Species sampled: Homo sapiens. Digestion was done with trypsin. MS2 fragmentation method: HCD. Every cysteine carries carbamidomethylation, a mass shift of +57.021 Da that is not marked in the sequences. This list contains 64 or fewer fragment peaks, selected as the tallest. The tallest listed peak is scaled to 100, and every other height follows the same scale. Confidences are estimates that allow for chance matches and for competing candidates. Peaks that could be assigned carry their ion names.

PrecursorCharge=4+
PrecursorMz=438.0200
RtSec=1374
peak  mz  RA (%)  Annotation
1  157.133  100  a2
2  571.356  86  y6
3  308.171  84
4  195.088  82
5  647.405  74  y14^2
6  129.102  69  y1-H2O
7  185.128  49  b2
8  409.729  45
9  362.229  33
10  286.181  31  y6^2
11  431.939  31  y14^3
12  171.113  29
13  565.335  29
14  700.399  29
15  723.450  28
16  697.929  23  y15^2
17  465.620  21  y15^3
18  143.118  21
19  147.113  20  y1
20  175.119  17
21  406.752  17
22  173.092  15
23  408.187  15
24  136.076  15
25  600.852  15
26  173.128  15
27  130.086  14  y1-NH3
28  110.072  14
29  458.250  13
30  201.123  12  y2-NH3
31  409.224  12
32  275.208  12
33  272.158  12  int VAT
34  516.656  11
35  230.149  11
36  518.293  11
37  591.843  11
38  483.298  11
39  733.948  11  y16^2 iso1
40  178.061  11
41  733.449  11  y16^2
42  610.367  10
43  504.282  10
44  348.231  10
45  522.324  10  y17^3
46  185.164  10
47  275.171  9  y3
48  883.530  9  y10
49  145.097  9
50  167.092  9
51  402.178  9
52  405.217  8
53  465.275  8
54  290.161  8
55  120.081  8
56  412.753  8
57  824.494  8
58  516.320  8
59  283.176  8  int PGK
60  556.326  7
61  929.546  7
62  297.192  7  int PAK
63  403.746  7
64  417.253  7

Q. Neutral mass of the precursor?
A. It comes to 1748.051 Da, via (m/z − 1.00728) × 4.

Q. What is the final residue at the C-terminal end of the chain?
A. K (lysine).

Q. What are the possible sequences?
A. ALVATPGKKGAAIPAKGAK
Match probability: 90%
Not ruled out: -

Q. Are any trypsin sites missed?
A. 3 (after K8, K9 and K16).

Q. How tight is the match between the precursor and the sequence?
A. Taking 438.0241 as the calculated m/z, the error equals -9.3 ppm.

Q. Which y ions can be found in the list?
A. y1, y3, y6, y10, y14, y15, y16 and y17.

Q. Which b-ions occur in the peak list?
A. b2.